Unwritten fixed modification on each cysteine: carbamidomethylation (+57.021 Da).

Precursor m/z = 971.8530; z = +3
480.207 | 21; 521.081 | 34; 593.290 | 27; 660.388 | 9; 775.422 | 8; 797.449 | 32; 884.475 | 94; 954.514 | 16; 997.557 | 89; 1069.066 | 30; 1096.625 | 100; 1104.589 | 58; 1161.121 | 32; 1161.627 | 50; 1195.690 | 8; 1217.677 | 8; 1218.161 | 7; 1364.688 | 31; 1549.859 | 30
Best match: TSQYLLATQKETPADAVVISHQLMLR
Reliability: 90%
Modifications: none
Molecular formula: C128H213N35O40S
Calculated mass: 2912.5430 Da
Precursor mass error: -2.0 ppm
Matched intensity: 94%
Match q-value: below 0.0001
Source protein: Proline--tRNA ligase (proS, Q88NK2)
Protein's organism: Pseudomonas putida
Peak labels:
- 660.39: y5
- 797.45: y6
- 884.48: y7
- 997.56: y8
- 1096.63: y9
- 1195.69: y10
- 1549.86: y14
- 775.42: y14++
- 954.51: y17++
- 1069.07: y19++
- 1104.59: y20++
- 1161.12: y21++
- 1217.68: y22++
- 480.21: b4
- 593.29: b5
- 1364.69: b12
- 1161.63: y21++ isotope

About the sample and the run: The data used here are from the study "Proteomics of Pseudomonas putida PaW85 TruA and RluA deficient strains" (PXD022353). Sample source (organism): Pseudomonas putida KT2440. For digestion, trypsin was used. Which instrument? LTQ Orbitrap XL.